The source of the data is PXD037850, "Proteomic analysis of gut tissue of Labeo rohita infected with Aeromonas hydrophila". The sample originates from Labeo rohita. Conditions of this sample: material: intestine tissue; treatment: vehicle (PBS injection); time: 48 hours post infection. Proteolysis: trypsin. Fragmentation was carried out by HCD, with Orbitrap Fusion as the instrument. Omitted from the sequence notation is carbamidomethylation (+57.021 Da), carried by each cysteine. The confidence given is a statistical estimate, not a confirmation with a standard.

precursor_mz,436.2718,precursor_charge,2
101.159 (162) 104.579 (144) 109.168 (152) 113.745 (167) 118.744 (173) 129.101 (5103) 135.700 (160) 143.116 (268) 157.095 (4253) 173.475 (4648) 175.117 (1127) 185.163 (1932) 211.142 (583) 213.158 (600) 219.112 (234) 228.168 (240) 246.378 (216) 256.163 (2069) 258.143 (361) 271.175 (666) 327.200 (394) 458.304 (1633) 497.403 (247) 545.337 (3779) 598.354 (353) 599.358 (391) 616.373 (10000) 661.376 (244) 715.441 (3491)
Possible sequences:
1. [Carbamyl]-LVASGLLR, probability 90%
PTMs: carbamylation on the N-terminus | Formula: C38H70N12O11 | Calculated mass: 870.5287 Da | Mass error: +0.4 ppm | Explained intensity: 76% | Cleavages seen: 5 of 7 | Residues whose order the peaks leave open: G5-L7
Ion assignments:
101.159 (162)[n/a] 104.579 (144)[n/a] 109.168 (152)[n/a] 113.745 (167)[n/a] 118.744 (173)[n/a] 129.101 (5103)[a1] 135.700 (160)[n/a] 143.116 (268)[n/a] 157.095 (4253)[b1] 173.475 (4648)[n/a] 175.117 (1127)[y1] 185.163 (1932)[n/a] 211.142 (583)[n/a] 213.158 (600)[n/a] 219.112 (234)[n/a] 228.168 (240)[a2] 246.378 (216)[n/a] 256.163 (2069)[b2] 258.143 (361)[VAS internal] 271.175 (666)[y2-NH3] 327.200 (394)[b3] 458.304 (1633)[y4] 497.403 (247)[n/a] 545.337 (3779)[y5] 598.354 (353)[n/a] 599.358 (391)[n/a] 616.373 (10000)[y6] 661.376 (244)[n/a] 715.441 (3491)[y7]